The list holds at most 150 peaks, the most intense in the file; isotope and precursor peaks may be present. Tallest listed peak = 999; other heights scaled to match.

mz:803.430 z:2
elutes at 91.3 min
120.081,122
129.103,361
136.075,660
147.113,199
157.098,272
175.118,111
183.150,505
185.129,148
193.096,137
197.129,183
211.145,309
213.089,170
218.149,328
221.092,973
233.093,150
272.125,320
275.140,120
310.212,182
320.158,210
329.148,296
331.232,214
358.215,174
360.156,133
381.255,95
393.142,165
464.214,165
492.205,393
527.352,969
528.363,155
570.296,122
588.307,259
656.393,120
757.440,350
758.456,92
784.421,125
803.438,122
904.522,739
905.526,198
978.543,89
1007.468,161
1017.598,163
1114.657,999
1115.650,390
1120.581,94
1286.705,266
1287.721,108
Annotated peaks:
1114.657	y10
221.092	b2
527.352	y5
904.522	y8
136.075	imm(Y)
183.150	int PI-CO
492.205	b5
129.103	y1-H2O
757.440	y7
218.149	y2
272.125	int VGD
211.145	int PI
157.098	int GV
1286.705	y12
331.232	y3
320.158	b3
147.113	y1
905.526	y8 iso1
197.129	int PV
310.212	int PVI
464.214	a5
1017.598	y9
185.129	int IA
193.096	a2
120.081	imm(F)
656.393	y6
Ranked matches:
1) YGVGDPIFTEPVIAK, probability 99%
PTMs: none
Elemental formula: C76H116N16O22
Share of listed intensity explained: 75%
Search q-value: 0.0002
Precursor neutral mass: 1604.845 Da
Order not fixed by the main ion series: Y1-G2, G4-D5, P11-V12

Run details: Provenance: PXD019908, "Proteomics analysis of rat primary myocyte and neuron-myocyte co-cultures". Sample species: Rattus norvegicus. Digestion of the proteins employed trypsin. Spectra from Q Exactive.